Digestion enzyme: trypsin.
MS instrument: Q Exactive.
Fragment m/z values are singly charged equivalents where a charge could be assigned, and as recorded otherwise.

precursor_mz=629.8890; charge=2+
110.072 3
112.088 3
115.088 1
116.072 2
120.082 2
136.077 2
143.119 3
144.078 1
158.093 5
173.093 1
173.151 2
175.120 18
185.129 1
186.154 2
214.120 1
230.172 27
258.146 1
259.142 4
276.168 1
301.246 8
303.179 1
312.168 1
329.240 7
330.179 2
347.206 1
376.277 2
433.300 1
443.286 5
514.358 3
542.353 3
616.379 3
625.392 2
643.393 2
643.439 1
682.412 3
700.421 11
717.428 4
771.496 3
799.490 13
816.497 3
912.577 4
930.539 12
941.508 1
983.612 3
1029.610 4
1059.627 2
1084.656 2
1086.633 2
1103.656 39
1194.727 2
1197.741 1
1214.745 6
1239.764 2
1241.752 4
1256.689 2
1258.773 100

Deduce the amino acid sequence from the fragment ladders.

With a charge of 2+, the precursor at m/z 629.8890 amounts to 1257.763 Da as a neutral molecule.

Start at 19.018 (water plus a proton) and follow the y series from the C-terminus:
y1 175.120: +156.102 = R
y2 276.168: +101.048 = T
y3 347.206: +71.038 = A
y? 616.379: +269.173 = a gap consistent with L/I + R
y? 717.428: +101.049 = T
y? 816.497: +99.069 = V
y? 930.539: +114.042 = N
Beyond the last y ion, up to the whole peptide (MH+): 328.23 = V with the terminal +229.16

b-ion ladder, read starting at the N-terminus, from a single proton (1.007):
b1 329.240: +328.233 = V with the terminal +229.16
b2 443.286: +114.046 = N
b3 542.353: +99.067 = V
b5 700.421: +158.068 = a gap consistent with A + S, or G + T
b6 799.490: +99.069 = V
b7 912.577: +113.087 = L/I
b8 983.612: +71.035 = A
b9 1084.656: +101.044 = T
The whole peptide (MH+ - H2O) lies 156.10 above the last b ion, matching R

Given the precursor mass, the b ion at 700.421 and the y ion at 616.379 break bonds that are 57.02 apart: G

matched_peptide = (tmt)-VNVTGVLATR; calculated_mass = 1257.761 Da. The steps do not tell L from I, so the letters chosen there are not shown by the ladders.

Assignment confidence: near certain
Ion assignments:
ion	m/z
p	1258.77
intact tag	230.17
y1	175.12
b6	799.49
y9	930.54
b5	700.42
a1	301.25
b1	329.24
b2	443.29
y1-NH3	158.09
b7	912.58
y7	717.43
y2-NH3	259.14
a6	771.50
b5-H2O	682.41
b8	983.61
y8	816.50
b3	542.35
y6	616.38
a3	514.36
Imm-R-NH3	112.09
y3-NH3	330.18
b9	1084.66
b4-H2O	625.39
y3	347.21
y2	276.17
internal VTG	258.15